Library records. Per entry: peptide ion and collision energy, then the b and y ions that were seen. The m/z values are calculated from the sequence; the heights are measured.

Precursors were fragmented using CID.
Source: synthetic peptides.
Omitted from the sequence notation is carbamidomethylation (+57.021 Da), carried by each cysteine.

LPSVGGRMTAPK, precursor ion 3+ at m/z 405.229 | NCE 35
x = 122.586 y = 0.01 ann = y2^2
x = 147.113 y = 0.01 ann = y1
x = 158.105 y = 0.01 ann = y3^2
x = 211.144 y = 0.10 ann = b2
x = 244.166 y = 0.01 ann = y2
x = 274.149 y = 0.01 ann = y5^2
x = 298.176 y = 0.01 ann = b3
x = 315.203 y = 0.01 ann = y3
x = 334.198 y = 0.01 ann = b7^2
x = 352.200 y = 0.01 ann = y6^2
x = 380.710 y = 0.01 ann = y7^2
x = 397.245 y = 0.02 ann = b4
x = 399.718 y = 0.01 ann = b8^2
x = 409.221 y = 0.02 ann = y8^2
x = 416.250 y = 0.01 ann = y4
x = 450.242 y = 0.01 ann = b9^2
x = 454.266 y = 0.01 ann = b5
x = 458.755 y = 0.05 ann = y9^2
x = 485.761 y = 0.03 ann = b10^2
x = 502.271 y = 0.50 ann = y10^2
x = 511.287 y = 0.01 ann = b6
x = 534.287 y = 0.01 ann = b11^2
x = 547.291 y = 0.01 ann = y5
x = 550.798 y = 1.00 ann = y11^2
x = 667.389 y = 0.01 ann = b7
x = 703.392 y = 0.01 ann = y6
x = 760.413 y = 0.01 ann = y7
x = 798.429 y = 0.01 ann = b8
x = 817.435 y = 0.01 ann = y8
x = 899.477 y = 0.01 ann = b9
x = 916.503 y = 0.01 ann = y9
x = 970.514 y = 0.01 ann = b10
x = 1003.535 y = 0.01 ann = y10

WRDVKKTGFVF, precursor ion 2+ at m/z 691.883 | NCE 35
x = 265.155 y = 0.02 ann = y2
x = 343.188 y = 0.02 ann = b2
x = 343.193 y = 0.02 ann = b5^2
x = 407.240 y = 0.01 ann = b6^2
x = 412.223 y = 0.01 ann = y3
x = 458.215 y = 0.08 ann = b3
x = 463.279 y = 0.01 ann = y8^2
x = 469.245 y = 0.01 ann = y4
x = 486.275 y = 0.01 ann = b8^2
x = 557.283 y = 0.04 ann = b4
x = 559.809 y = 0.22 ann = b9^2
x = 570.292 y = 0.01 ann = y5
x = 598.843 y = 0.02 ann = y10^2
x = 609.343 y = 1.00 ann = b10^2
x = 685.378 y = 0.06 ann = b5
x = 698.387 y = 0.02 ann = y6
x = 813.473 y = 0.13 ann = b6
x = 826.482 y = 0.02 ann = y7
x = 914.521 y = 0.02 ann = b7
x = 925.551 y = 0.03 ann = y8
x = 971.542 y = 0.02 ann = b8
x = 1040.578 y = 0.03 ann = y9
x = 1118.611 y = 0.02 ann = b9
x = 1196.679 y = 0.01 ann = y10
x = 1217.679 y = 0.01 ann = b10

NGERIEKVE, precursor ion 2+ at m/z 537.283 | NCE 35
x = 172.072 y = 0.01 ann = b2
x = 229.111 y = 0.01 ann = b4^2
x = 247.129 y = 0.10 ann = y2
x = 301.114 y = 0.02 ann = b3
x = 350.175 y = 0.01 ann = b6^2
x = 375.224 y = 0.05 ann = y3
x = 387.229 y = 0.02 ann = y6^2
x = 414.222 y = 0.08 ann = b7^2
x = 457.215 y = 0.03 ann = b4
x = 463.756 y = 1.00 ann = b8^2
x = 480.261 y = 0.03 ann = y8^2
x = 504.266 y = 0.02 ann = y4
x = 570.299 y = 0.03 ann = b5
x = 617.350 y = 0.01 ann = y5
x = 699.342 y = 0.16 ann = b6
x = 773.452 y = 0.02 ann = y6
x = 827.437 y = 0.30 ann = b7
x = 902.494 y = 0.01 ann = y7
x = 926.505 y = 0.02 ann = b8
x = 959.516 y = 0.01 ann = y8

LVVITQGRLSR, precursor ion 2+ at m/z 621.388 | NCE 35
x = 175.119 y = 0.14 ann = y1
x = 213.160 y = 1.00 ann = b2
x = 262.151 y = 0.16 ann = y2
x = 312.228 y = 0.74 ann = b3
x = 375.235 y = 0.35 ann = y3
x = 409.236 y = 0.43 ann = y7^2
x = 425.312 y = 0.20 ann = b4
x = 434.274 y = 0.03 ann = b8^2
x = 465.778 y = 0.35 ann = y8^2
x = 515.312 y = 0.62 ann = y9^2
x = 526.360 y = 0.15 ann = b5
x = 531.336 y = 0.14 ann = y4
x = 534.332 y = 0.15 ann = b10^2
x = 564.846 y = 0.42 ann = y10^2
x = 588.358 y = 0.84 ann = y5
x = 654.419 y = 0.11 ann = b6
x = 711.440 y = 0.10 ann = b7
x = 716.416 y = 0.33 ann = y6
x = 817.464 y = 0.70 ann = y7
x = 867.541 y = 0.49 ann = b8
x = 930.548 y = 0.39 ann = y8
x = 980.625 y = 0.21 ann = b9
x = 1029.616 y = 0.23 ann = y9
x = 1067.657 y = 0.98 ann = b10
x = 1128.685 y = 0.02 ann = y10

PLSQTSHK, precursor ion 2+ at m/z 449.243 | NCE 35
x = 147.113 y = 0.03 ann = y1
x = 211.144 y = 0.06 ann = b2
x = 236.629 y = 0.01 ann = y4^2
x = 284.172 y = 0.01 ann = y2
x = 298.176 y = 0.01 ann = b3
x = 344.175 y = 0.02 ann = y6^2
x = 371.204 y = 0.03 ann = y3
x = 376.190 y = 1.00 ann = b7^2
x = 400.717 y = 0.03 ann = y7^2
x = 426.235 y = 0.06 ann = b4
x = 472.251 y = 0.04 ann = y4
x = 527.282 y = 0.02 ann = b5
x = 600.310 y = 0.03 ann = y5
x = 614.314 y = 0.01 ann = b6
x = 687.342 y = 0.19 ann = y6
x = 751.373 y = 0.12 ann = b7
x = 800.426 y = 0.03 ann = y7

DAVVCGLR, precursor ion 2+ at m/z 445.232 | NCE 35
x = 175.119 y = 0.03 ann = y1
x = 187.071 y = 0.22 ann = b2
x = 253.131 y = 0.01 ann = y4^2
x = 286.140 y = 0.47 ann = b3
x = 288.203 y = 0.02 ann = y2
x = 302.665 y = 0.05 ann = y5^2
x = 345.224 y = 0.12 ann = y3
x = 352.200 y = 0.41 ann = y6^2
x = 385.208 y = 0.23 ann = b4
x = 505.255 y = 0.48 ann = y4
x = 545.239 y = 0.07 ann = b5
x = 602.260 y = 0.01 ann = b6
x = 604.324 y = 1.00 ann = y5
x = 703.392 y = 0.23 ann = y6
x = 715.344 y = 0.05 ann = b7
x = 774.429 y = 0.01 ann = y7